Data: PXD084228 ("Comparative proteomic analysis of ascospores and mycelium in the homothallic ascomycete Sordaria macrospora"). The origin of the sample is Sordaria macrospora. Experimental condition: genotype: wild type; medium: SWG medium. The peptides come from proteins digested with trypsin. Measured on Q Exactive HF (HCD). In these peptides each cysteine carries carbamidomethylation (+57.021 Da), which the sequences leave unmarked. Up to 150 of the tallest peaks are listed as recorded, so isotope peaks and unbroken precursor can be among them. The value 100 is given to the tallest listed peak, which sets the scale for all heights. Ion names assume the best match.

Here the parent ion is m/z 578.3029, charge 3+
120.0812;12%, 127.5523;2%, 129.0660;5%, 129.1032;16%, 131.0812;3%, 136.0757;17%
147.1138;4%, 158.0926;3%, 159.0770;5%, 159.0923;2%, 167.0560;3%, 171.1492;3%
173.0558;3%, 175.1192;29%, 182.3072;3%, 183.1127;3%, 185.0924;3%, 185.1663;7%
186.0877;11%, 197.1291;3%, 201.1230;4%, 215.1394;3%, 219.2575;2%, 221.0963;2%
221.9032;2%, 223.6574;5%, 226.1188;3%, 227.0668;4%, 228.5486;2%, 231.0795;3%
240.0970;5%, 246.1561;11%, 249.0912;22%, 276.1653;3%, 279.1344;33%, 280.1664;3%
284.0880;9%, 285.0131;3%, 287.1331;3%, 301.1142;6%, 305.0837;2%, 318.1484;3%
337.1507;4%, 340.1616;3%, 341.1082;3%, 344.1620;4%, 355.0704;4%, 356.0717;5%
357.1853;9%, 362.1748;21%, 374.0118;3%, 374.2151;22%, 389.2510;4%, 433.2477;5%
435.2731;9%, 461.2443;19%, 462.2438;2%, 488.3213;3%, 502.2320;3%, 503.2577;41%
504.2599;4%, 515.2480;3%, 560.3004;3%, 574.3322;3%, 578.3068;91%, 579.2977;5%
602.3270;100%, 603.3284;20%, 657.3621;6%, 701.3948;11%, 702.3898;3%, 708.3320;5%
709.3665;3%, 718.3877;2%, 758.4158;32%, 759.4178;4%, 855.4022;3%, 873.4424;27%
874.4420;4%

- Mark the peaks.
  131.0812 is int. TG-CO; 158.0926 is y1-NH3+; 159.0770 is int. TG; 173.0558 is int. DG; 175.1192 is y1+; 185.0924 is b2-CH4SO+; 186.0877 is int. GQ; 197.1291 is int. TI-H2O; 215.1394 is int. TI; 221.0963 is a2+; 231.0795 is b2-H2O+; 246.1561 is y2+; 249.0912 is b2+; 287.1331 is int. TGQ; 301.1142 is int. GQD; 344.1620 is b3-H2O+; 357.1853 is y3-NH3+; 362.1748 is b3+; 374.2151 is y3+; 433.2477 is a4+; 461.2443 is b4+; 462.2438 is b4+ isotope; 503.2577 is y4+; 504.2599 is y4+ isotope; 574.3322 is b5+; 602.3270 is y5+; 603.3284 is y5+ isotope; 657.3621 is b6-H2O+; 701.3948 is y6+; 758.4158 is y7+; 759.4178 is y7+ isotope; 873.4424 is y8+; 874.4420 is y8+ isotope

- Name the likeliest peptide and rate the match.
  M(+15.99)TIVLTGQDGVVEQAR, 0.99

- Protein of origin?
  ACT domain-containing protein (SMACR_02388, A0A8S8ZRP7), residues 124 to 139.

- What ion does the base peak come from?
  That peak, m/z 602.3270, is y5+: the last 5 residues (VEQAR), charge 1+.

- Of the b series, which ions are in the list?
  b2, b3, b4 and b5.

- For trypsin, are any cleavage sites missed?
  It has none.